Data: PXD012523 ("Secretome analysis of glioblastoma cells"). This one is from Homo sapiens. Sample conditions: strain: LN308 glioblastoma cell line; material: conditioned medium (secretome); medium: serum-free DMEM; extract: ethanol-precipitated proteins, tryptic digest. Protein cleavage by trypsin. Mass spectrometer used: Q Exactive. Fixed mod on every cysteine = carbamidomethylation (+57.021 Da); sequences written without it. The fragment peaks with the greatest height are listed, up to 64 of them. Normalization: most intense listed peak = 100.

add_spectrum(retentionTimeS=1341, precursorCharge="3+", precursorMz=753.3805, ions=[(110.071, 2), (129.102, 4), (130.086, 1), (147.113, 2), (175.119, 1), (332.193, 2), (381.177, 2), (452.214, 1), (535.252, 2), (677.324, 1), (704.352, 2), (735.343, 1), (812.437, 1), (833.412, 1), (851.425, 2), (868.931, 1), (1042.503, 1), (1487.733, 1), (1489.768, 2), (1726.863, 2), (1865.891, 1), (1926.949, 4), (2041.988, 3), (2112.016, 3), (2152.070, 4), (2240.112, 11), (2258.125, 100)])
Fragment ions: {"147.113": "y1", "332.193": "y4", "851.425": "y9", "812.437": "b7", "704.352": "b13++", "1726.863": "b16", "1926.949": "b18", "2112.016": "b21", "129.102": "y1-H2O", "130.086": "y1-NH3", "833.412": "y9-H2O", "2258.125": "parent", "110.071": "imm. H"}
Suggested sequence: SSRPIRDSSGNLHGYVAEGGAK
Posterior probability: 60%
Not ruled out: none of these [40%]
Neutral mass: 2257.120 Da